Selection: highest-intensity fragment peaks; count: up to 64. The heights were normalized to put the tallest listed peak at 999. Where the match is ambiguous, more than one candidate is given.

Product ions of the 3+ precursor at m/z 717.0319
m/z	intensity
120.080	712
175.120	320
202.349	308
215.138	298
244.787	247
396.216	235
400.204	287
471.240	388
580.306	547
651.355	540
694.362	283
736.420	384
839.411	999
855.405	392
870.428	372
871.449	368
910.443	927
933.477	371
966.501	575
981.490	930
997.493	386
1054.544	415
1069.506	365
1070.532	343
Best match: LPNLVDM[+15.9949]AAQVAAGMAYIER (90%)
Modifications: oxidation on M7
Chemical formula: C93H153N25O29S2
Precursor mass error: +1.5 ppm
Matched intensity: 42%
Organism: Rattus norvegicus
Precursor neutral mass: 2148.074 Da
Order taken from the database: L1-A8, A9-V11, G14-M15, Y17-E19
Labelled peaks: 175.120 = y1, 580.306 = y4, 651.355 = y5, 839.411 = y7, 870.428 = b8, 910.443 = y8, 981.490 = y9

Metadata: The sample was taken from Rattus norvegicus. Proteins were cut into peptides with trypsin. Spectra were recorded on Orbitrap Exploris 480 using HCD fragmentation.